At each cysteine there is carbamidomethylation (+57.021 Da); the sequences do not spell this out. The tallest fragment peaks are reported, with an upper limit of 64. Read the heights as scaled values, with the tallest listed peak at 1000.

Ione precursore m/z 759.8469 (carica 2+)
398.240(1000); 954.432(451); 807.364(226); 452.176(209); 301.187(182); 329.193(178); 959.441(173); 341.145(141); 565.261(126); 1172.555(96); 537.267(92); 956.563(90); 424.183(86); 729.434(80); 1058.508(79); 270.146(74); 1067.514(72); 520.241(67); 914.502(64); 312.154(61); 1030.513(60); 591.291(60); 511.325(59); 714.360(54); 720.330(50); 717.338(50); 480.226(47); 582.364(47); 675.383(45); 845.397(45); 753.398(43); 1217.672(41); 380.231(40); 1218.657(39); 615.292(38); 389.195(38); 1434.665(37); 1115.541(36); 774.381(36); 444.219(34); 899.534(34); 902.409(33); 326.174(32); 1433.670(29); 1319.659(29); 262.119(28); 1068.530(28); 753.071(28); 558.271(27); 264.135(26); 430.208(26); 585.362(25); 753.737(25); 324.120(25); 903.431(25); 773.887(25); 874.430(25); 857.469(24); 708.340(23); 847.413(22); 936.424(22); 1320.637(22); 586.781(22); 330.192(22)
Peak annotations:
b_3	324.120
y_3	329.193
PDQ internal	341.145
a_4	424.183
y_4	444.219
b_4	452.176
a_5	537.267
b_5	565.261
y_5	591.291
y_6	720.330
y_7	807.364
y_8-H2O	936.424
y_8	954.432
y_9	1067.514
Candidates:
1. (-17.03)-QPDQIFSEFDGPR, probability 99%
Mods: cyclisation to pyroglutamate on the N-terminus
Theoretical neutral mass: 1517.6787 Da
Explained intensity: 35%
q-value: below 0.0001
Protein: oxoglutarate dehydrogenase (succinyl-transferring) (sucA, Q1CZK3)
Order taken from the database: Q1-D3, G11-R13
Looks chimeric with: TMRPEVMGGVGGFGGLFALPPGK (3+, m/z 759.06): y_3 301.187, b_3 389.195, y_4 398.240, y_5 511.325, y_6 582.364, b_5 615.292, b_6 714.360, b_7 845.397, y_9 899.534, b_9 959.441, b_10 1058.508, b_12 1172.555, y_13 1217.672, b_15 1433.670

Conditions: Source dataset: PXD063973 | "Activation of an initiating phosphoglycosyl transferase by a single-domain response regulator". The biological source of the sample is Myxococcus xanthus DK 1622. The study asks how the phosphorylated single-domain response regulator EpsW activates exopolysaccharide biosynthesis in Myxococcus xanthus. It compares whole-cell proteomes of an epsW deletion mutant and wild type, and uses MiniTurbo proximity labelling (mTurbo-EpsW versus an sfGFP-mTurbo control) in wild type, difE and difD difG mutant backgrounds to find EpsW interaction partners. The protease used was trypsin. Instrument and fragmentation method: Orbitrap Exploris 480, HCD.